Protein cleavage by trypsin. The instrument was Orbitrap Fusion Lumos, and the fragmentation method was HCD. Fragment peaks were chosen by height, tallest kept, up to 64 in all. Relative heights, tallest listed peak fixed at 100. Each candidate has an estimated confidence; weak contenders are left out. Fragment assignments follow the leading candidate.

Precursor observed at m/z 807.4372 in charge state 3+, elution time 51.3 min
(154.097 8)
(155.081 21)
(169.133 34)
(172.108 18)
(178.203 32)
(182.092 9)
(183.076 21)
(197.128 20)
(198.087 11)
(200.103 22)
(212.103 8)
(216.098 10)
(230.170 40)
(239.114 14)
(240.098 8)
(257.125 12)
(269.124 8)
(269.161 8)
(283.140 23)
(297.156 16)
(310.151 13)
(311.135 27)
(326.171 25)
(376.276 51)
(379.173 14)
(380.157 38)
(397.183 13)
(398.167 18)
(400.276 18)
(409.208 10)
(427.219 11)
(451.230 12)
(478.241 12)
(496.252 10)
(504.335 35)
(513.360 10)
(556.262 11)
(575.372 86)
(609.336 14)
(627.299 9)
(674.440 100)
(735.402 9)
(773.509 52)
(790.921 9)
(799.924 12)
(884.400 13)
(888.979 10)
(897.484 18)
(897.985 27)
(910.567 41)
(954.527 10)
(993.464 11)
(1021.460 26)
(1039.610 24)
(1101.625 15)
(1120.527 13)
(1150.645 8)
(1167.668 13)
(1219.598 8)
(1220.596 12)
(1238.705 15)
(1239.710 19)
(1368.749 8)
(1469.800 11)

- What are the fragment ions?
  376.276 → y1
504.335 → y2
575.372 → y3
674.440 → y4
773.509 → y5
910.567 → y6
1039.610 → y7
1167.668 → y8
1238.705 → y9
897.484 → y14^2
200.103 → b2
257.125 → b3
1150.645 → y8-17
888.979 → y14-17^2
182.092 → b2-18
183.076 → b2-17
239.114 → b3-18
240.098 → b3-17
310.151 → b4-18
311.135 → b4-17
397.183 → b5-18
398.167 → b5-17
496.252 → b6-18
609.336 → b7-18
172.108 → a2
169.133 → internal-PV-28
197.128 → internal-PV
198.087 → internal-GAS-18
216.098 → internal-GAS
326.171 → internal-PVE
427.219 → internal-PVET
556.262 → internal-PVETE
627.299 → internal-PVETEA
230.170 → cleaved tag
897.985 → y14^2 M+1
1239.710 → y9 M+1

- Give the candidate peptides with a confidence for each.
  QAGASVLPVETEAQEHVVAQK(tmt)
Match probability: 0.99